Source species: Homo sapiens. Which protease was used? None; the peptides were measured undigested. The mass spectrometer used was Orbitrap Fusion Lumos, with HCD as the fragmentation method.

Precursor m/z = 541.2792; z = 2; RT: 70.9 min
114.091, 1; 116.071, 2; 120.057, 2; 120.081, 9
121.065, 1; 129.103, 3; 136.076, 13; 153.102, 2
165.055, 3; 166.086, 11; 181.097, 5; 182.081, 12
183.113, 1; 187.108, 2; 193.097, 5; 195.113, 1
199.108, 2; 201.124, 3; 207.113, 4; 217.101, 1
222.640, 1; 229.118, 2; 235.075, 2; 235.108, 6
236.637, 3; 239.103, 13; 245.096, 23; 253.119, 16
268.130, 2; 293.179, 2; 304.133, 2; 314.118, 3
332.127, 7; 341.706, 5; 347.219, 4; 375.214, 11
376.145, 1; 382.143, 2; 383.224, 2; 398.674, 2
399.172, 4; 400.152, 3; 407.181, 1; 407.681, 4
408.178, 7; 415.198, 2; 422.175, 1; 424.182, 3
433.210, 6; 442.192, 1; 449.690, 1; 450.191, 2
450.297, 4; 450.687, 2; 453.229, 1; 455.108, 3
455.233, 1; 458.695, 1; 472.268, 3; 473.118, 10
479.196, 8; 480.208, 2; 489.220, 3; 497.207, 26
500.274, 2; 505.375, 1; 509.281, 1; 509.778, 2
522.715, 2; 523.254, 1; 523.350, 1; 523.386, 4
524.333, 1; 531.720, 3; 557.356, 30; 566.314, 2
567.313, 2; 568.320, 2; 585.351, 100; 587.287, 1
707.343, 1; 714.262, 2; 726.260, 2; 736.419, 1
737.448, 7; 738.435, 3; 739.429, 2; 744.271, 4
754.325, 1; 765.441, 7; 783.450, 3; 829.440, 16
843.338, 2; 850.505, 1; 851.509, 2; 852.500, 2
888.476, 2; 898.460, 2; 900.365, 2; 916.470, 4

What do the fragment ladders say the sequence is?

Taking the precursor at m/z 541.2792 with its charge of 2+, we get a neutral mass of 1080.544 Da.

y series read C-terminus first; origin at water plus a proton (19.018):
y1 166.086: +147.068 = F
y2 253.119: +87.033 = S
y3 400.152: +147.033 = M(+15.99)
y4 497.207: +97.055 = P
y6 707.343: +210.136 = a gap that fits L/I + P (order open)
The gap from the last y ion to the whole peptide (MH+) is 374.21, which corresponds to residues not identified by this step

b ions: N-terminus first, starting mass one proton (1.007):
b ion 375.214: +374.207 = residues not identified by this step
b ion 472.268: +97.054 = P
b ion 585.351: +113.083 = L/I
b ion 829.440: +244.089 = a gap that fits D + E, or M(+15.99) + P (order open)
b ion 916.470: +87.030 = S
From the end of the b ladder to the whole peptide (MH+, less water): 147.07 = F

Partial sequence: [gap 374.207]PLPM(+15.99)SF. Any L could be I.

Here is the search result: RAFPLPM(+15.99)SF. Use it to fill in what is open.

374.207 = RAF (calculated 374.207)
The whole peptide comes to 1080.543 Da, against 1080.544 measured.

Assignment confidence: 0.99
Interpreted peaks: 120.081 is imm(F), 166.086 is y1, 217.101 is int. PM(+15.99)-28, 235.075 is int. M(+15.99)S, 235.108 is y2-18, 236.637 is b4(2+), 245.096 is int. PM(+15.99), 253.119 is y2, 293.179 is b5(2+), 314.118 is int. PM(+15.99)S-18, 332.127 is int. PM(+15.99)S, 341.706 is b6(2+), 347.219 is a3, 375.214 is b3, 382.143 is y3-18, 400.152 is y3, 433.210 is y4-64, 455.233 is int. PLPM(+15.99), 472.268 is b4, 479.196 is y4-18, 497.207 is y4, 509.281 is prec-64(2+), 557.356 is a5, 568.320 is b5-17, 585.351 is b5, 707.343 is y6, 765.441 is b7-64, 829.440 is b7, 888.476 is a8, 898.460 is b8-18, 916.470 is b8